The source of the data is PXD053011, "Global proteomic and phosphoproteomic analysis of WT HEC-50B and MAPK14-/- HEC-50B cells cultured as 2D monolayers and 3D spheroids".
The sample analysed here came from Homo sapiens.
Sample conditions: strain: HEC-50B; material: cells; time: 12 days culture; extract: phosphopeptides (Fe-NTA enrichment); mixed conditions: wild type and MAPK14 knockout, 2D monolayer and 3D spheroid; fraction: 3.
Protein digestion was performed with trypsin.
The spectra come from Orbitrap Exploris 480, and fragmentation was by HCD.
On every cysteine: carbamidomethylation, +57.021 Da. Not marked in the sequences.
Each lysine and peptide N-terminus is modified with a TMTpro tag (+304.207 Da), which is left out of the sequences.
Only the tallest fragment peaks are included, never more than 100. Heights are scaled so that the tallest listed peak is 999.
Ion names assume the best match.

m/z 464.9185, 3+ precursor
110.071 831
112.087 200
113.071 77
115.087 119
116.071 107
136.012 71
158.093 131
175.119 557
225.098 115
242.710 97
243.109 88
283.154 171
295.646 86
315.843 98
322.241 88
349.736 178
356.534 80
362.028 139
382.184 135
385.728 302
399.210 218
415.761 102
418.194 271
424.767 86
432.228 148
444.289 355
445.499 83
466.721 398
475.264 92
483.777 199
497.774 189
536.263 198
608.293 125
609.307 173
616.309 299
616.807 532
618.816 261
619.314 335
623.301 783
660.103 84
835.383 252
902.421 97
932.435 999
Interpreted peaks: y1 +R at 175.12; y3 +HS at 399.21; y4 +H at 536.26; y5 +S at 623.30; y7 +PD at 835.38; y7 2+ at 418.19; y8 +P at 932.44; y8 2+ at 466.72; b4 2+ at 385.73; b6 2+ +SH at 497.77; y1-NH3 at 158.09; y3-NH3 at 382.18; internal SH at 225.10; Imm-H at 110.07; Imm-R-NH3 at 112.09
Likeliest peptide: RPPDSHHSR
Match confidence: 0.99
Monoisotopic mass: 1391.7343 Da
Precursor error: -0.4 ppm
Bonds covered: 6 of 8
Protein: Serine/arginine-rich splicing factor 2 (SRSF2, Q01130)
Taxon: Homo sapiens
Measured neutral mass: 1391.734 Da
Peptide ends: one end was not made by the enzyme
Residues whose order the peaks leave open: P3-D4, H7-S8